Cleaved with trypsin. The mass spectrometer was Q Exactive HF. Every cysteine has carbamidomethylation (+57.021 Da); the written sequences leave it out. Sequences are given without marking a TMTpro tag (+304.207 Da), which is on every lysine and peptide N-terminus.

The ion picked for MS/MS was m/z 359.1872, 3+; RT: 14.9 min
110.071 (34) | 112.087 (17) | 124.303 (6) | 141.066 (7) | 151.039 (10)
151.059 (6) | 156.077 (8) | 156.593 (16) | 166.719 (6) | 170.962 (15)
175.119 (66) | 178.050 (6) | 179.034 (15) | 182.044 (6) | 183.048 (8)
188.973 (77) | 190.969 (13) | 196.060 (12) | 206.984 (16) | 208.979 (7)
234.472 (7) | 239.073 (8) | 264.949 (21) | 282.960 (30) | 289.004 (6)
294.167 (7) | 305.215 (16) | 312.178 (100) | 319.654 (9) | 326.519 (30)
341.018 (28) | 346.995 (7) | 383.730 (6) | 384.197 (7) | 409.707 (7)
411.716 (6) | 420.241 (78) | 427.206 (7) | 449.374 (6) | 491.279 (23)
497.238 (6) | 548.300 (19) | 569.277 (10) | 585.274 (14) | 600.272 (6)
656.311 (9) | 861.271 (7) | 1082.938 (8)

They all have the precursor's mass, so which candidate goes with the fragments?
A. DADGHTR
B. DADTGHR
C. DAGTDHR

Answer: C

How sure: confident
Fragment ions: 175.119: y1; 312.178: y2; 156.593: y2^2+; 427.206: y3; 585.274: y5; 656.311: y6; 420.241: b1; 491.279: b2; 548.300: b3; 294.167: y2-H2O; 319.654: y6-H2O^2+; 110.071: immonium H; 112.087: immonium R-NH3; 305.215: whole tag